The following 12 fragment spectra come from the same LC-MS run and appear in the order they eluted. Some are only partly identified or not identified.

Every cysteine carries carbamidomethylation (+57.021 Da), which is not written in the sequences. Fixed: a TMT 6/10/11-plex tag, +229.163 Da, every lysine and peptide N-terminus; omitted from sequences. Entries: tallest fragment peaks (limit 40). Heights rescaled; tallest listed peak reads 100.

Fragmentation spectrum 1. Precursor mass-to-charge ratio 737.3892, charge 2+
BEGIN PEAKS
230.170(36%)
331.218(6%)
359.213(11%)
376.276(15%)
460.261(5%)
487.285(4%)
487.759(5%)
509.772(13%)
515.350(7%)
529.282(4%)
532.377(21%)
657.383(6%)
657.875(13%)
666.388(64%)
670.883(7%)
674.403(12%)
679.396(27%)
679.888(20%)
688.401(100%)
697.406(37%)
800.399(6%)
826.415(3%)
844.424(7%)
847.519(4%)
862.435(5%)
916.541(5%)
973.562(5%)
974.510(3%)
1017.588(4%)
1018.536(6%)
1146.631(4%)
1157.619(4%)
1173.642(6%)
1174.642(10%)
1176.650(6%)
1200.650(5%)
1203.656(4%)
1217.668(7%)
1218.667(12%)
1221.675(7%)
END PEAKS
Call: ETS[Phospho]TVDRK - 0.95
PTMs: phosphorylation on S3; Mass error: -0.2 ppm; Source protein: Inner membrane complex protein 1c, putative (PF3D7_1003600, Q8IK01); Residues: 21-28
Marked peaks:
BEGIN PEAKS
230.170(36%) (tag ion)
331.218(6%) (a1)
359.213(11%) (b1)
376.276(15%) (y1)
460.261(5%) (b2)
487.285(4%) (n/a)
487.759(5%) (n/a)
509.772(13%) (n/a)
515.350(7%) (y2-NH3)
529.282(4%) (b3-H3PO4)
532.377(21%) (y2)
657.383(6%) (n/a)
657.875(13%) (n/a)
666.388(64%) (n/a)
670.883(7%) (n/a)
674.403(12%) (n/a)
679.396(27%) (n/a)
679.888(20%) (n/a)
688.401(100%) (parent-H3PO4^2)
697.406(37%) (n/a)
800.399(6%) (n/a)
826.415(3%) (n/a)
844.424(7%) (b6-H3PO4)
847.519(4%) (y5)
862.435(5%) (n/a)
916.541(5%) (y6-H3PO4)
973.562(5%) (n/a)
974.510(3%) (n/a)
1017.588(4%) (y7-H3PO4)
1018.536(6%) (n/a)
1146.631(4%) (n/a)
1157.619(4%) (n/a)
1173.642(6%) (n/a)
1174.642(10%) (n/a)
1176.650(6%) (n/a)
1200.650(5%) (n/a)
1203.656(4%) (n/a)
1217.668(7%) (n/a)
1218.667(12%) (n/a)
1221.675(7%) (n/a)
END PEAKS

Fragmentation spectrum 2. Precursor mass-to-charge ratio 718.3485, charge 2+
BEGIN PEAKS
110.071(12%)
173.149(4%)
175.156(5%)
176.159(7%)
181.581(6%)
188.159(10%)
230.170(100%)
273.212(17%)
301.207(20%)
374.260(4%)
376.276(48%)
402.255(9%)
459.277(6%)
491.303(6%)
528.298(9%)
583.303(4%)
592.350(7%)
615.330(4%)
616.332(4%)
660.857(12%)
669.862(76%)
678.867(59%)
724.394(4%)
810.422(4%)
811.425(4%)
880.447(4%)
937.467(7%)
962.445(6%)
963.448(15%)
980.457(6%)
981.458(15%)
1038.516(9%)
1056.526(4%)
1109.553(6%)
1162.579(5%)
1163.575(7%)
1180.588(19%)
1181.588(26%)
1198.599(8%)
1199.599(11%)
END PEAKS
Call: ATGS[Phospho]SMTDK - 0.90; alternatively ATGSS[Phospho]MTDK - 0.05
Localization is not certain.
PTMs: phosphorylation on S4; Mass error: -0.5 ppm; Source protein: Major facilitator superfamily-related transporter, putative (PF3D7_0914700, Q8I305); Residues: 258-266
Marked peaks under the best match:
BEGIN PEAKS
110.071(12%) (n/a)
173.149(4%) (n/a)
175.156(5%) (n/a)
176.159(7%) (n/a)
181.581(6%) (n/a)
188.159(10%) (n/a)
230.170(100%) (tag ion)
273.212(17%) (a1)
301.207(20%) (b1)
374.260(4%) (a2)
376.276(48%) (y1)
402.255(9%) (b2)
459.277(6%) (b3)
491.303(6%) (y2)
528.298(9%) (b4-H3PO4)
583.303(4%) (n/a)
592.350(7%) (y3)
615.330(4%) (b5-H3PO4)
616.332(4%) (n/a)
660.857(12%) (n/a)
669.862(76%) (n/a)
678.867(59%) (n/a)
724.394(4%) (n/a)
810.422(4%) (y5)
811.425(4%) (n/a)
880.447(4%) (n/a)
937.467(7%) (n/a)
962.445(6%) (b8-H3PO4)
963.448(15%) (n/a)
980.457(6%) (n/a)
981.458(15%) (n/a)
1038.516(9%) (n/a)
1056.526(4%) (n/a)
1109.553(6%) (n/a)
1162.579(5%) (n/a)
1163.575(7%) (n/a)
1180.588(19%) (n/a)
1181.588(26%) (n/a)
1198.599(8%) (n/a)
1199.599(11%) (n/a)
END PEAKS

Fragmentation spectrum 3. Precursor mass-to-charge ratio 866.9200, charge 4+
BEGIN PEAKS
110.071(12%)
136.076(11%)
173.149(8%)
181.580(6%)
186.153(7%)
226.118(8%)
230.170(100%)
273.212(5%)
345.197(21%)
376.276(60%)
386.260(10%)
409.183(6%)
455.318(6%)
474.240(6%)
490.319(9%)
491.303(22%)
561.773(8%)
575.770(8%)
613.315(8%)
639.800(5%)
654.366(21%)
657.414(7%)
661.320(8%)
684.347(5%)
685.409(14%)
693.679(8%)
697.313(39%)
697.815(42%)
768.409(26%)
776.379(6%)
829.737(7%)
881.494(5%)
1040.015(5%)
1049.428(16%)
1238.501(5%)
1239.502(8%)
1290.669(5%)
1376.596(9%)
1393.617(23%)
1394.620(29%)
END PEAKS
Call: DERYNNEQDPKTEPQS[Phospho]NINYDK - 0.45; alternatively DERYNNEQDPKT[Phospho]EPQSNINYDK - 0.45
Localization is not certain.
Source protein: Pre-mRNA-splicing regulator, putative (PF3D7_1230800, Q8I5B2); Residues: 376-397
Marked peaks under the best match:
BEGIN PEAKS
110.071(12%) (n/a)
136.076(11%) (imm(Y))
173.149(8%) (n/a)
181.580(6%) (n/a)
186.153(7%) (n/a)
226.118(8%) (PQ internal)
230.170(100%) (tag ion)
273.212(5%) (n/a)
345.197(21%) (b1)
376.276(60%) (y1)
386.260(10%) (n/a)
409.183(6%) (n/a)
455.318(6%) (PK internal)
474.240(6%) (b2)
490.319(9%) (n/a)
491.303(22%) (y2)
561.773(8%) (n/a)
575.770(8%) (b7^2)
613.315(8%) (b3-NH3)
639.800(5%) (b8^2)
654.366(21%) (y3)
657.414(7%) (n/a)
661.320(8%) (n/a)
684.347(5%) (n/a)
685.409(14%) (PKTE internal)
693.679(8%) (n/a)
697.313(39%) (b9^2)
697.815(42%) (b9^2 isotope)
768.409(26%) (y4)
776.379(6%) (b4-NH3)
829.737(7%) (n/a)
881.494(5%) (y5)
1040.015(5%) (n/a)
1049.428(16%) (n/a)
1238.501(5%) (n/a)
1239.502(8%) (n/a)
1290.669(5%) (n/a)
1376.596(9%) (b9-NH3)
1393.617(23%) (b9)
1394.620(29%) (b9 isotope)
END PEAKS

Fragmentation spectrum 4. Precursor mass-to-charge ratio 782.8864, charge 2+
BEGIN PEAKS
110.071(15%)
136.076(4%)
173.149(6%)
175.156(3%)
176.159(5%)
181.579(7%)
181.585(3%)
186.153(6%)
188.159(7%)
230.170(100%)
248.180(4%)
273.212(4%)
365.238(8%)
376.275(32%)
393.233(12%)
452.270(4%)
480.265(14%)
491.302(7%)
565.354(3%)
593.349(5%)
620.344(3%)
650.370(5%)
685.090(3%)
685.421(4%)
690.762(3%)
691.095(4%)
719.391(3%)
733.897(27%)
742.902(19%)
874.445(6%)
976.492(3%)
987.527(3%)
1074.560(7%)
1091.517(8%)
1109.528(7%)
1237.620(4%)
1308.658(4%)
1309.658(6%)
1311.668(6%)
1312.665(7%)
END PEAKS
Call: YSLGS[Phospho]QEDK - 0.99
PTMs: phosphorylation on S5; Mass error: -0.3 ppm; Source protein: Phosphatidylinositol 4-kinase, putative (PF3D7_0419900, B9ZSJ6); Residues: 3031-3039
Marked peaks:
BEGIN PEAKS
110.071(15%) (n/a)
136.076(4%) (imm(Y))
173.149(6%) (n/a)
175.156(3%) (n/a)
176.159(5%) (n/a)
181.579(7%) (n/a)
181.585(3%) (n/a)
186.153(6%) (n/a)
188.159(7%) (n/a)
230.170(100%) (tag ion)
248.180(4%) (n/a)
273.212(4%) (n/a)
365.238(8%) (a1)
376.275(32%) (y1)
393.233(12%) (b1)
452.270(4%) (a2)
480.265(14%) (b2)
491.302(7%) (y2)
565.354(3%) (a3)
593.349(5%) (b3)
620.344(3%) (y3)
650.370(5%) (b4)
685.090(3%) (n/a)
685.421(4%) (n/a)
690.762(3%) (n/a)
691.095(4%) (n/a)
719.391(3%) (b5-H3PO4)
733.897(27%) (parent-H3PO4^2)
742.902(19%) (n/a)
874.445(6%) (y6-H3PO4)
976.492(3%) (b7-H3PO4)
987.527(3%) (y7-H3PO4)
1074.560(7%) (y8-H3PO4)
1091.517(8%) (b8-H3PO4)
1109.528(7%) (n/a)
1237.620(4%) (n/a)
1308.658(4%) (n/a)
1309.658(6%) (n/a)
1311.668(6%) (n/a)
1312.665(7%) (n/a)
END PEAKS

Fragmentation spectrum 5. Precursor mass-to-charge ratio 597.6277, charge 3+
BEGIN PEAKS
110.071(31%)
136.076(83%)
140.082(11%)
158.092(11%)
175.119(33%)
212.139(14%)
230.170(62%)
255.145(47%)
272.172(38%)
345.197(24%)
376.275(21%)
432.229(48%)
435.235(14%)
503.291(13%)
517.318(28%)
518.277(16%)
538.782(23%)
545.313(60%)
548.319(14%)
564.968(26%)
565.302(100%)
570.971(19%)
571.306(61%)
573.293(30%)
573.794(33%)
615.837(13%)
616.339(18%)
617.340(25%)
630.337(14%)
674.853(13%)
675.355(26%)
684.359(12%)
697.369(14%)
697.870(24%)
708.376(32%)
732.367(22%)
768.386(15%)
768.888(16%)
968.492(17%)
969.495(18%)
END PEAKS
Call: DSIYPRDS[Phospho]IYPR - 0.99
PTMs: phosphorylation on S8; Mass error: +0.5 ppm; Source protein: Translation initiation factor eIF2B subunit epsilon (PF3D7_1213900, A0A144A0U7)
Marked peaks:
BEGIN PEAKS
110.071(31%) (n/a)
136.076(83%) (imm(Y))
140.082(11%) (n/a)
158.092(11%) (y1-NH3)
175.119(33%) (y1)
212.139(14%) (n/a)
230.170(62%) (tag ion)
255.145(47%) (y2-NH3)
272.172(38%) (y2)
345.197(24%) (b1)
376.275(21%) (n/a)
432.229(48%) (b2)
435.235(14%) (y3)
503.291(13%) (n/a)
517.318(28%) (a3)
518.277(16%) (n/a)
538.782(23%) (b7^2)
545.313(60%) (b3)
548.319(14%) (y4)
564.968(26%) (parent-H3PO4^3)
565.302(100%) (n/a)
570.971(19%) (n/a)
571.306(61%) (n/a)
573.293(30%) (b8-H3PO4^2)
573.794(33%) (b8-H3PO4^2 isotope)
615.837(13%) (n/a)
616.339(18%) (n/a)
617.340(25%) (y5-H3PO4)
630.337(14%) (n/a)
674.853(13%) (y11-H3PO4^2)
675.355(26%) (n/a)
684.359(12%) (n/a)
697.369(14%) (n/a)
697.870(24%) (n/a)
708.376(32%) (b4)
732.367(22%) (y6-H3PO4)
768.386(15%) (n/a)
768.888(16%) (n/a)
968.492(17%) (n/a)
969.495(18%) (n/a)
END PEAKS

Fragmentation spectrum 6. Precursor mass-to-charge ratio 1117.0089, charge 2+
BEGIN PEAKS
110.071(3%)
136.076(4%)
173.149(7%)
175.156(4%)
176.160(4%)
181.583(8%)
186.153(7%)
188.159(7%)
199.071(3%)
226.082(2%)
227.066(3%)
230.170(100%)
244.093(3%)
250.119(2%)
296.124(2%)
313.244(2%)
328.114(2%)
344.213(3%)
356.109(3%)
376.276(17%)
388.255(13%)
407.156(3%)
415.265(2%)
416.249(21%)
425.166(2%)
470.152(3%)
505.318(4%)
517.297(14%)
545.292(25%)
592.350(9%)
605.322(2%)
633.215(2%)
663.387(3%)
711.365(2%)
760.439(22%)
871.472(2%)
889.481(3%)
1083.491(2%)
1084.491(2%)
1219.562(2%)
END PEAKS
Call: WEPS[Phospho]EENYEPASEK - 0.95; alternatively WEPSEENY[Phospho]EPASEK - 0.05
Localization is not certain.
PTMs: phosphorylation on S4; Mass error: +0.1 ppm; Source protein: Uncharacterized protein (PF3D7_0410900, Q9U0H9); Residues: 45-58
Marked peaks under the best match:
BEGIN PEAKS
110.071(3%) (n/a)
136.076(4%) (imm(Y))
173.149(7%) (n/a)
175.156(4%) (n/a)
176.160(4%) (n/a)
181.583(8%) (n/a)
186.153(7%) (n/a)
188.159(7%) (n/a)
199.071(3%) (n/a)
226.082(2%) (EN-H2O internal)
227.066(3%) (n/a)
230.170(100%) (tag ion)
244.093(3%) (EN internal)
250.119(2%) (n/a)
296.124(2%) (n/a)
313.244(2%) (n/a)
328.114(2%) (n/a)
344.213(3%) (n/a)
356.109(3%) (n/a)
376.276(17%) (y1)
388.255(13%) (a1)
407.156(3%) (ENY internal)
415.265(2%) (n/a)
416.249(21%) (b1)
425.166(2%) (n/a)
470.152(3%) (n/a)
505.318(4%) (y2)
517.297(14%) (a2)
545.292(25%) (b2)
592.350(9%) (y3)
605.322(2%) (n/a)
633.215(2%) (n/a)
663.387(3%) (y4)
711.365(2%) (b4-H3PO4)
760.439(22%) (y5)
871.472(2%) (y6-H2O)
889.481(3%) (y6)
1083.491(2%) (b7-H3PO4)
1084.491(2%) (b7-H3PO4 isotope)
1219.562(2%) (n/a)
END PEAKS

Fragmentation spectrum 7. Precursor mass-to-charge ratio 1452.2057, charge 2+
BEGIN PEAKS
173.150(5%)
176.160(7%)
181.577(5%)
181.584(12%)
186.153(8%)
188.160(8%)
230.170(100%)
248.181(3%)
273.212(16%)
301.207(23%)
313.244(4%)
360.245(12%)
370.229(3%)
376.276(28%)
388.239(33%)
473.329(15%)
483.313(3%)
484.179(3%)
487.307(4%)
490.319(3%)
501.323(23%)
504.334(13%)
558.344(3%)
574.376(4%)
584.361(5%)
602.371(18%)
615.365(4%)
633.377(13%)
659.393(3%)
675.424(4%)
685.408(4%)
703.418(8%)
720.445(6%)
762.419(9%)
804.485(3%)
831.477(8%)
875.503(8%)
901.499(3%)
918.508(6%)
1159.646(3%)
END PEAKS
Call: ASLTTQSTS[Phospho]NNTNDGNILEEQK - 0.40; alternatively ASLTTQSTSNNT[Phospho]NDGNILEEQK - 0.30; alternatively ASLTTQST[Phospho]SNNTNDGNILEEQK - 0.25
Localization is not certain.
Source protein: Kelch domain-containing protein, putative (PF3D7_1125800, Q8IIA6); Residues: 19-40
Marked peaks under the best match:
BEGIN PEAKS
173.150(5%) (n/a)
176.160(7%) (n/a)
181.577(5%) (n/a)
181.584(12%) (n/a)
186.153(8%) (n/a)
188.160(8%) (n/a)
230.170(100%) (tag ion)
248.181(3%) (n/a)
273.212(16%) (a1)
301.207(23%) (b1)
313.244(4%) (n/a)
360.245(12%) (a2)
370.229(3%) (b2-H2O)
376.276(28%) (y1)
388.239(33%) (b2)
473.329(15%) (a3)
483.313(3%) (b3-H2O)
484.179(3%) (n/a)
487.307(4%) (y2-NH3)
490.319(3%) (n/a)
501.323(23%) (b3)
504.334(13%) (y2)
558.344(3%) (n/a)
574.376(4%) (a4)
584.361(5%) (b4-H2O)
602.371(18%) (b4)
615.365(4%) (y3-H2O)
633.377(13%) (y3)
659.393(3%) (n/a)
675.424(4%) (a5)
685.408(4%) (b5-H2O)
703.418(8%) (b5)
720.445(6%) (n/a)
762.419(9%) (y4)
804.485(3%) (n/a)
831.477(8%) (b6)
875.503(8%) (y5)
901.499(3%) (n/a)
918.508(6%) (b7)
1159.646(3%) (y8)
END PEAKS

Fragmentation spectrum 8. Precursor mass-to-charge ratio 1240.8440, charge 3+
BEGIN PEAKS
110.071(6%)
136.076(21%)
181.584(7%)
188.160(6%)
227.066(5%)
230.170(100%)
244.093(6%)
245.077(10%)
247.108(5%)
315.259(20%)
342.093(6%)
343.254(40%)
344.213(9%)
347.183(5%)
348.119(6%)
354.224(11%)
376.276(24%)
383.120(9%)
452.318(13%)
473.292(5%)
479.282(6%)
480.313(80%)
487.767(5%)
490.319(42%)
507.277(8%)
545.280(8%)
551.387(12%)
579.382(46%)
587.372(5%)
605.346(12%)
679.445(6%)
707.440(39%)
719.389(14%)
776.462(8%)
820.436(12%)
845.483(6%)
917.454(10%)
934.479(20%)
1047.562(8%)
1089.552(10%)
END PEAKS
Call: IHVQSS[Phospho]EDENEDDEEYDS[Phospho]YINTNDNK - 0.20; alternatively IHVQS[Phospho]S[Phospho]EDENEDDEEYDSYINTNDNK - 0.15; alternatively IHVQS[Phospho]SEDENEDDEEYDS[Phospho]YINTNDNK - 0.15; alternatively IHVQSS[Phospho]EDENEDDEEY[Phospho]DSYINTNDNK - 0.10; alternatively something unlisted - 0.40
Localization is not certain.
Marked peaks under the best match:
BEGIN PEAKS
110.071(6%) (imm(H))
136.076(21%) (imm(Y))
181.584(7%) (n/a)
188.160(6%) (n/a)
227.066(5%) (ED-H2O internal)
230.170(100%) (tag ion)
244.093(6%) (EN internal)
245.077(10%) (ED internal)
247.108(5%) (n/a)
315.259(20%) (a1)
342.093(6%) (n/a)
343.254(40%) (b1)
344.213(9%) (n/a)
347.183(5%) (n/a)
348.119(6%) (n/a)
354.224(11%) (b4^2)
376.276(24%) (y1)
383.120(9%) (n/a)
452.318(13%) (a2)
473.292(5%) (y2-NH3)
479.282(6%) (n/a)
480.313(80%) (b2)
487.767(5%) (n/a)
490.319(42%) (y2)
507.277(8%) (n/a)
545.280(8%) (n/a)
551.387(12%) (a3)
579.382(46%) (b3)
587.372(5%) (n/a)
605.346(12%) (y3)
679.445(6%) (a4)
707.440(39%) (b4)
719.389(14%) (y4)
776.462(8%) (b5-H2O)
820.436(12%) (y5)
845.483(6%) (n/a)
917.454(10%) (y6-NH3)
934.479(20%) (y6)
1047.562(8%) (y7)
1089.552(10%) (n/a)
END PEAKS

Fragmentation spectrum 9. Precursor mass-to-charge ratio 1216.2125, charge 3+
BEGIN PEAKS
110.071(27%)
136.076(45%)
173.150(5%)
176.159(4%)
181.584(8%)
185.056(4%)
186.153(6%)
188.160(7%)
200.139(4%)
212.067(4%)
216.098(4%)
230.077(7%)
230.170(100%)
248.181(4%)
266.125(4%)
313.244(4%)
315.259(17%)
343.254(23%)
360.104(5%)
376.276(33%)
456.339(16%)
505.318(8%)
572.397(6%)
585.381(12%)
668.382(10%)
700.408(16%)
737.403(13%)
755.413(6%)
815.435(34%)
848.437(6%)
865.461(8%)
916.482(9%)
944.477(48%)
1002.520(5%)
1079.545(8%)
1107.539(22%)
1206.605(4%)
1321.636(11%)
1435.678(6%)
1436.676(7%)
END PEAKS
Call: ILEDDEYVDNIYYNNTNNDHQS[Phospho]YEK - 0.90
PTMs: phosphorylation on S22; Mass error: -0.9 ppm; Source protein: Uncharacterized protein (PF3D7_0407700, Q9U0K9); Residues: 1183-1207
Marked peaks:
BEGIN PEAKS
110.071(27%) (imm(H))
136.076(45%) (imm(Y))
173.150(5%) (n/a)
176.159(4%) (n/a)
181.584(8%) (n/a)
185.056(4%) (n/a)
186.153(6%) (n/a)
188.160(7%) (n/a)
200.139(4%) (n/a)
212.067(4%) (n/a)
216.098(4%) (NT internal)
230.077(7%) (DN internal)
230.170(100%) (tag ion)
248.181(4%) (n/a)
266.125(4%) (HQ internal)
313.244(4%) (n/a)
315.259(17%) (a1)
343.254(23%) (b1)
360.104(5%) (EDD internal)
376.276(33%) (y1)
456.339(16%) (b2)
505.318(8%) (y2)
572.397(6%) (n/a)
585.381(12%) (b3)
668.382(10%) (y3)
700.408(16%) (b4)
737.403(13%) (y4-H3PO4)
755.413(6%) (n/a)
815.435(34%) (b5)
848.437(6%) (n/a)
865.461(8%) (y5-H3PO4)
916.482(9%) (a6)
944.477(48%) (b6)
1002.520(5%) (y6-H3PO4)
1079.545(8%) (a7)
1107.539(22%) (b7)
1206.605(4%) (b8)
1321.636(11%) (b9)
1435.678(6%) (b10)
1436.676(7%) (b10 isotope)
END PEAKS

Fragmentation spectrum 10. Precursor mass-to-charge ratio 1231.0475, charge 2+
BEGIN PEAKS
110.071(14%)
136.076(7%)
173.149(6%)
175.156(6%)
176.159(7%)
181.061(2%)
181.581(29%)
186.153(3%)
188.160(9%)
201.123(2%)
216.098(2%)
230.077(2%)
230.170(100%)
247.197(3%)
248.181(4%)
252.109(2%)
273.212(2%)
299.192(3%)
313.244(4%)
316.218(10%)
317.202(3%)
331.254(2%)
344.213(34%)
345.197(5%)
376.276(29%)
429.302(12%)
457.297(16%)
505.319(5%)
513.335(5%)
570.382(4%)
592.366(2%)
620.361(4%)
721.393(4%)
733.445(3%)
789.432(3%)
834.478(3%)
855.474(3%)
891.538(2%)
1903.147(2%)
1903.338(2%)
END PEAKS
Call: NIIS[Phospho]TDDNDS[Phospho]YLSEEK - 0.45; alternatively NIIST[Phospho]DDNDS[Phospho]YLSEEK - 0.30; alternatively NIIS[Phospho]TDDNDSY[Phospho]LSEEK - 0.10; alternatively NIISTDDNDS[Phospho]Y[Phospho]LSEEK - 0.05
Localization is not certain.
Source protein: SAP domain-containing protein, putative (PF3D7_0912500, C0H535); Residues: 189-204
Marked peaks under the best match:
BEGIN PEAKS
110.071(14%) (n/a)
136.076(7%) (imm(Y))
173.149(6%) (n/a)
175.156(6%) (n/a)
176.159(7%) (n/a)
181.061(2%) (n/a)
181.581(29%) (n/a)
186.153(3%) (n/a)
188.160(9%) (n/a)
201.123(2%) (n/a)
216.098(2%) (n/a)
230.077(2%) (n/a)
230.170(100%) (tag ion)
247.197(3%) (n/a)
248.181(4%) (n/a)
252.109(2%) (n/a)
273.212(2%) (n/a)
299.192(3%) (n/a)
313.244(4%) (n/a)
316.218(10%) (a1)
317.202(3%) (n/a)
331.254(2%) (n/a)
344.213(34%) (b1)
345.197(5%) (n/a)
376.276(29%) (y1)
429.302(12%) (a2)
457.297(16%) (b2)
505.319(5%) (y2)
513.335(5%) (n/a)
570.382(4%) (b3)
592.366(2%) (n/a)
620.361(4%) (n/a)
721.393(4%) (y4)
733.445(3%) (n/a)
789.432(3%) (n/a)
834.478(3%) (y5)
855.474(3%) (b6-H3PO4)
891.538(2%) (n/a)
1903.147(2%) (n/a)
1903.338(2%) (n/a)
END PEAKS

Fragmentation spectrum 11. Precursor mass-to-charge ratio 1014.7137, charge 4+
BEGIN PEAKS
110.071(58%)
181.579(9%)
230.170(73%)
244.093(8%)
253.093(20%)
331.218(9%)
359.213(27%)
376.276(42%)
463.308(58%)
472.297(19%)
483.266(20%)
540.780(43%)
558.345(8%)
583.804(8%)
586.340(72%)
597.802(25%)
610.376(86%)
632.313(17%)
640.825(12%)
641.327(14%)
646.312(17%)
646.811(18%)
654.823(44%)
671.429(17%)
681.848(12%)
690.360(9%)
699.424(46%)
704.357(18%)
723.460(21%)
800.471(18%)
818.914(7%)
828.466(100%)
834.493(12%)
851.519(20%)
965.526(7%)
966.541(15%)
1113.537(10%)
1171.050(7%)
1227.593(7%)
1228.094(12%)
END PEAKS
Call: ELNLEHDNNVLDEYNS[Phospho]RNSS[Phospho]DEIDQIFSK - 0.20; alternatively ELNLEHDNNVLDEYNSRNS[Phospho]S[Phospho]DEIDQIFSK - 0.20; alternatively ELNLEHDNNVLDEYNS[Phospho]RNS[Phospho]SDEIDQIFSK - 0.20; alternatively ELNLEHDNNVLDEY[Phospho]NSRNSS[Phospho]DEIDQIFSK - 0.10; alternatively something unlisted - 0.30
Localization is not certain.
Marked peaks under the best match:
BEGIN PEAKS
110.071(58%) (imm(H))
181.579(9%) (n/a)
230.170(73%) (tag ion)
244.093(8%) (DQ internal)
253.093(20%) (HD internal)
331.218(9%) (a1)
359.213(27%) (b1)
376.276(42%) (y1)
463.308(58%) (y2)
472.297(19%) (b2)
483.266(20%) (b6^2)
540.780(43%) (b7^2)
558.345(8%) (a3)
583.804(8%) (n/a)
586.340(72%) (b3)
597.802(25%) (b8^2)
610.376(86%) (y3)
632.313(17%) (n/a)
640.825(12%) (n/a)
641.327(14%) (n/a)
646.312(17%) (b9-NH3^2)
646.811(18%) (b9-NH3^2 isotope)
654.823(44%) (b9^2)
671.429(17%) (a4)
681.848(12%) (n/a)
690.360(9%) (n/a)
699.424(46%) (b4)
704.357(18%) (b10^2)
723.460(21%) (y4)
800.471(18%) (a5)
818.914(7%) (n/a)
828.466(100%) (b5)
834.493(12%) (y5-NH3)
851.519(20%) (y5)
965.526(7%) (b6)
966.541(15%) (y6)
1113.537(10%) (n/a)
1171.050(7%) (n/a)
1227.593(7%) (n/a)
1228.094(12%) (n/a)
END PEAKS

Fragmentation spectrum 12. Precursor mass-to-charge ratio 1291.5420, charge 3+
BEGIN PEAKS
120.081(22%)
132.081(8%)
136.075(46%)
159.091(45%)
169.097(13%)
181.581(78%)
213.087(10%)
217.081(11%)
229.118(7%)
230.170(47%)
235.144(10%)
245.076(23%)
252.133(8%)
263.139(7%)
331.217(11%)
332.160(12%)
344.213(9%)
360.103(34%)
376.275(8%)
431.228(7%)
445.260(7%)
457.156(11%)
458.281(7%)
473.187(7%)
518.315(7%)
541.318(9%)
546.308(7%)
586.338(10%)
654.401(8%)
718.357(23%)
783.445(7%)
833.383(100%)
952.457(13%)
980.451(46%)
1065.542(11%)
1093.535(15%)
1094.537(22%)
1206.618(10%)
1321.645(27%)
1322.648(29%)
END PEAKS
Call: TGGTGDDFIIDWPDEDNNDDT[Phospho]PAYVVDEDLYS - 0.70; alternatively TGGTGDDFIIDWPDEDNNDDTPAYVVDEDLY[Phospho]S - 0.10; alternatively TGGTGDDFIIDWPDEDNNDDTPAY[Phospho]VVDEDLYS - 0.05
Localization is not certain.
Source protein: Cell division cycle protein 48 homologue, putative (PF3D7_0619400, C6KT34); Residues: 797-828
Marked peaks under the best match:
BEGIN PEAKS
120.081(22%) (imm(F))
132.081(8%) (n/a)
136.075(46%) (imm(Y))
159.091(45%) (imm(W))
169.097(13%) (PA internal)
181.581(78%) (n/a)
213.087(10%) (PD internal)
217.081(11%) (DE-CO internal)
229.118(7%) (ID internal)
230.170(47%) (tag ion)
235.144(10%) (YV-CO internal)
245.076(23%) (DE internal)
252.133(8%) (n/a)
263.139(7%) (YV internal)
331.217(11%) (b1)
332.160(12%) (PAY internal)
344.213(9%) (n/a)
360.103(34%) (DED internal)
376.275(8%) (n/a)
431.228(7%) (PAYV internal)
445.260(7%) (b3)
457.156(11%) (PDED internal)
458.281(7%) (n/a)
473.187(7%) (DEDL internal)
518.315(7%) (a4)
541.318(9%) (n/a)
546.308(7%) (b4)
586.338(10%) (n/a)
654.401(8%) (n/a)
718.357(23%) (b6)
783.445(7%) (n/a)
833.383(100%) (b7)
952.457(13%) (a8)
980.451(46%) (b8)
1065.542(11%) (a9)
1093.535(15%) (b9)
1094.537(22%) (n/a)
1206.618(10%) (b10)
1321.645(27%) (b11)
1322.648(29%) (b11 isotope)
END PEAKS

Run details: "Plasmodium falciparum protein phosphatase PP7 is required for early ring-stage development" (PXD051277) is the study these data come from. The sample originates from Plasmodium falciparum 3D7. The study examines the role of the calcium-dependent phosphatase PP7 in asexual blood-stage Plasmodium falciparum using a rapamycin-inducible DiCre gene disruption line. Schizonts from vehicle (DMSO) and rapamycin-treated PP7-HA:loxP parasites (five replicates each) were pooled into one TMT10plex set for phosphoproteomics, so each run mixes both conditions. The sample: strain: 3D7 DiCre PP7-HA:loxP; material: schizonts (saponin-lysed parasite pellet); medium: RPMI 1640 with Albumax II in human erythrocytes; extract: SMOAC phosphopeptide enrichment, basic reversed-phase fractionation; tmt channels: vehicle (DMSO) vs rapamycin-induced PP7 disruption, 5 each; fraction: fraction 4. Digestion: trypsin. Tandem mass spectra were obtained on Orbitrap Eclipse by means of HCD fragmentation.